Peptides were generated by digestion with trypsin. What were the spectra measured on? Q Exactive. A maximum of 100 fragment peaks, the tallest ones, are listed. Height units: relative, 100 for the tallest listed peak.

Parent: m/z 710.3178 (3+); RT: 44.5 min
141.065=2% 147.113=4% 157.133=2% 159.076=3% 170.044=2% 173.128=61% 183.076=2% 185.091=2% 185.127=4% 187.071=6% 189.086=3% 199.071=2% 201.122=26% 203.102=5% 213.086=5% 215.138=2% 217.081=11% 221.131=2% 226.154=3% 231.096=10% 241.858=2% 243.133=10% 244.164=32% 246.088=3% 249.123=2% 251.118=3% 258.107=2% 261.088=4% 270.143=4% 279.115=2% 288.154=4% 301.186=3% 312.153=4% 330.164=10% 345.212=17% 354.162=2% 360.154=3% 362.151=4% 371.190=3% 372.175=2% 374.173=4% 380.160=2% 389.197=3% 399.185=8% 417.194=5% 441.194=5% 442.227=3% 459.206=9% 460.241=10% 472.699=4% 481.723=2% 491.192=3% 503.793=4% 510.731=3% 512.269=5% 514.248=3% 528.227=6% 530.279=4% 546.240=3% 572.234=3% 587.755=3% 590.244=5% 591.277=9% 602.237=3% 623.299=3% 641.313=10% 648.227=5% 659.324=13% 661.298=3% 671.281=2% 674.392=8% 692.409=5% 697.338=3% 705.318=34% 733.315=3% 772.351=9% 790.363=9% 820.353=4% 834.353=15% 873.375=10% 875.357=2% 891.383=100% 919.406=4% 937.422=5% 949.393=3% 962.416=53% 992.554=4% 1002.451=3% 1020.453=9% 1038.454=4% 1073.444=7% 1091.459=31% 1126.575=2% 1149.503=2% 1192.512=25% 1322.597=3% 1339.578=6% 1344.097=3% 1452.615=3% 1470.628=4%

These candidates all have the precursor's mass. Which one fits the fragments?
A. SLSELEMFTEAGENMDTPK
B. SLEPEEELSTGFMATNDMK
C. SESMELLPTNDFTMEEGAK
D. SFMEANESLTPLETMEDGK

A (SLSELEMFTEAGENMDTPK). Totals of matched b and y ions: 22 for A, 3 for B, 4 for C and 1 for D.

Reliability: 0.99
Marked peaks:
147.113	y1
159.076	int GE-CO
173.128	a2
187.071	int GE
189.086	int SE-CO
199.071	int SE-H2O
201.122	b2
203.102	int TE-CO
213.086	int TE-H2O
215.138	int EL-CO
217.081	int SE
226.154	y2-H2O
231.096	int TE
243.133	int EL
244.164	y2
246.088	int NM
249.123	int FT
251.118	int MF-CO
258.107	int EAG
261.088	int EM
270.143	b3-H2O
279.115	int MF
288.154	b3
312.153	int LSE-H2O
330.164	int LSE
345.212	y3
354.162	int ELE-H2O
362.151	int MFT-H2O
372.175	int ELE
374.173	int LEM
380.160	int MFT
399.185	b4-H2O
417.194	b4
442.227	y4-H2O
459.206	int SELE
460.241	y4
481.723	y9++
512.269	b5-H2O
530.279	b5
546.240	y10++
587.755	y11-H2O++
591.277	y5
641.313	b6-H2O
659.324	b6
661.298	y12-H2O++
705.318	y6
772.351	b7-H2O
790.363	b7
834.353	y7
873.375	y8-H2O
891.383	y8
919.406	b8-H2O
937.422	b8
962.416	y9
1020.453	b9-H2O
1073.444	y10-H2O
1091.459	y10
1149.503	b10-H2O
1192.512	y11
1339.578	y12
1452.615	y13-H2O
1470.628	y13